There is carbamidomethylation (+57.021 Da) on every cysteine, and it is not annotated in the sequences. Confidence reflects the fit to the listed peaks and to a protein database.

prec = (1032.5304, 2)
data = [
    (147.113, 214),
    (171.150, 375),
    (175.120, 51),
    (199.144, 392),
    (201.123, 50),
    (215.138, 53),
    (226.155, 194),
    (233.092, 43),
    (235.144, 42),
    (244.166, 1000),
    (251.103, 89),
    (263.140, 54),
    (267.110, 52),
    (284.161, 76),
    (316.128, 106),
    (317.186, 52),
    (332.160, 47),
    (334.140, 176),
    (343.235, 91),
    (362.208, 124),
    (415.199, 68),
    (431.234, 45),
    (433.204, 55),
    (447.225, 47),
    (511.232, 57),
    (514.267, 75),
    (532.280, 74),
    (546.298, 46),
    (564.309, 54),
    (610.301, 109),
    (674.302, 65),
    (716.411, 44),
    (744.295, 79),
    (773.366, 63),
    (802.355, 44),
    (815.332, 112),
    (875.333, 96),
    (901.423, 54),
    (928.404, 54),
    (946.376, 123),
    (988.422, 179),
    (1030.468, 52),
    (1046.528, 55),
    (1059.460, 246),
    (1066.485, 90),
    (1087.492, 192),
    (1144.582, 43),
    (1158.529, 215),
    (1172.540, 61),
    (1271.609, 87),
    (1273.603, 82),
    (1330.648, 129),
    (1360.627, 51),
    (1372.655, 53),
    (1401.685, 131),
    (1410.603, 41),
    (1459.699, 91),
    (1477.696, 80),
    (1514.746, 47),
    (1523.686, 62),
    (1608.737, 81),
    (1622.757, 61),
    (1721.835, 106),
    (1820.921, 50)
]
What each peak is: 147.11 (y1 +K); 244.17 (y2 +P); 343.24 (y3 +V); 1144.58 (y9); 1330.65 (y11 +GE); 1401.69 (y12 +A); 199.14 (b2 +VV); 362.21 (b3 +Y); 1477.70 (b13); 1608.74 (b14 +M); 1721.84 (b15 +L); 226.16 (y2-H2O); 431.23 (b4-H2O); 532.28 (b5-H2O); 1459.70 (b13-H2O); 171.15 (a2); 215.14 (int. TL); 233.09 (int. YS-H2O); 235.14 (int. VY-CO); 251.10 (int. YS); 263.14 (int. VY); 267.11 (int. HE); 511.23 (int. HEML)
Peptide call: VVYSTLAGEQYHEMLVPK
Reliability: very high, 99%
Next best: none found
Modified residues: none
Calculated monoisotopic mass: 2063.0398 Da
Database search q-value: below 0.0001
Protein match: Tenascin R (TNR, A0ABI7WG18)
Protein positions: 626-643
Species: Felis catus
Order not fixed by the main ion series: S4-L6, G8-E9, Q10-E13

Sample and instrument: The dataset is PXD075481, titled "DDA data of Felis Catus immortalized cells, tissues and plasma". Source organism: Felis catus. Recorded for this sample: material: brain tissue; health: healthy. Proteins were digested with trypsin. The mass spectrometer used was Q Exactive HF, with HCD as the fragmentation method.